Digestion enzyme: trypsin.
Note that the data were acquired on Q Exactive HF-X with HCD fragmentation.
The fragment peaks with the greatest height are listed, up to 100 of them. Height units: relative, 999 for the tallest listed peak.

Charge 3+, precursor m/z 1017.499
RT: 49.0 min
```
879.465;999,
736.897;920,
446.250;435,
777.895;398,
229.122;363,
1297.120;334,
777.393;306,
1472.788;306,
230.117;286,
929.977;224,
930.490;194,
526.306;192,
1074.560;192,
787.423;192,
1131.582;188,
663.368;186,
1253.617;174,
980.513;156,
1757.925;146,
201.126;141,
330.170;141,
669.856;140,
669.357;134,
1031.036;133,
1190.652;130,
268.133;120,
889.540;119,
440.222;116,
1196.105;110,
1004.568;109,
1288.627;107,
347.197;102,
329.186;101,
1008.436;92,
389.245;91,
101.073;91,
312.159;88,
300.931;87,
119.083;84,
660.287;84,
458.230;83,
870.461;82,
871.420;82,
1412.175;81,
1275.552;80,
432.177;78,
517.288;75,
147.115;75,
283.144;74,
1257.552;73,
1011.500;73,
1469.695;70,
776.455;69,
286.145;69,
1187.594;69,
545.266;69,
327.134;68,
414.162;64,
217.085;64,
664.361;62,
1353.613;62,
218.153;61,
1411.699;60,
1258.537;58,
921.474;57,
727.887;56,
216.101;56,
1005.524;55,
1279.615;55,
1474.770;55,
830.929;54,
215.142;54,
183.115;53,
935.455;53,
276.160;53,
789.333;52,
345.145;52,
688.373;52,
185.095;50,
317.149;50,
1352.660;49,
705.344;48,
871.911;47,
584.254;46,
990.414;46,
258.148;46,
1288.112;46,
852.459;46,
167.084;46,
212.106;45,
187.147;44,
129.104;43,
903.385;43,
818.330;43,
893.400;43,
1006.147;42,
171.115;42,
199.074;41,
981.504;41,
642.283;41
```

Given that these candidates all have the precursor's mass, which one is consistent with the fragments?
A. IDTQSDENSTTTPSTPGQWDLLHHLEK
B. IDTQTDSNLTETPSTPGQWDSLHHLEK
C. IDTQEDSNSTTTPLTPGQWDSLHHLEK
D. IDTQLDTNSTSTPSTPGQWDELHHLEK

A fits best. b and y ions that find a matching peak: 30 for A, 10 for B, 21 for C and 10 for D.

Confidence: 0.99
Fragment annotation: y15²⁺ at 879.465; y12²⁺ at 736.897; b2 at 229.122; y23²⁺ at 1297.120; y12 at 1472.788; int TQ at 230.117; y4 at 526.306; y19²⁺ at 1074.560; y13²⁺ at 787.423; y20²⁺ at 1131.582; y5 at 663.368; y22²⁺ at 1253.617; y17²⁺ at 980.513; y15 at 1757.925; a2 at 201.126; b3 at 330.170; y18²⁺ at 1031.036; y9 at 1190.652; int TPS-H2O at 268.133; y7 at 889.540; b4-H2O at 440.222; y21²⁺ at 1196.105; y8 at 1004.568; y23-NH3²⁺ at 1288.627; y3 at 389.245; immonium Q at 101.073; b3-H2O at 312.159; b6 at 660.287; b4 at 458.230; y15-H2O²⁺ at 870.461; b12-H2O at 1275.552; int DTQS at 432.177; y1 at 147.115; int PGQ at 283.144; precursor-H2O³⁺ at 1011.500; y6 at 776.455; int TPS at 286.145; y21-NH3²⁺ at 1187.594; b5 at 545.266; int DTQ-H2O at 327.134; int DT at 217.085; y25²⁺ at 1411.699; y16-NH3²⁺ at 921.474; y12-H2O²⁺ at 727.887; int QS at 216.101; y14²⁺ at 830.929; y2 at 276.160; b7 at 789.333; int DTQ at 345.145; y11²⁺ at 688.373; int PS at 185.095; int TQS at 317.149; y24-NH3²⁺ at 1352.660; int PGQWD at 584.254; b9 at 990.414; y2-H2O at 258.148; y23-H2O²⁺ at 1288.112; int PS-H2O at 167.084; int TQ-H2O at 212.106; y1-H2O at 129.104; b8 at 903.385; int DT-H2O at 199.074; b6-H2O at 642.283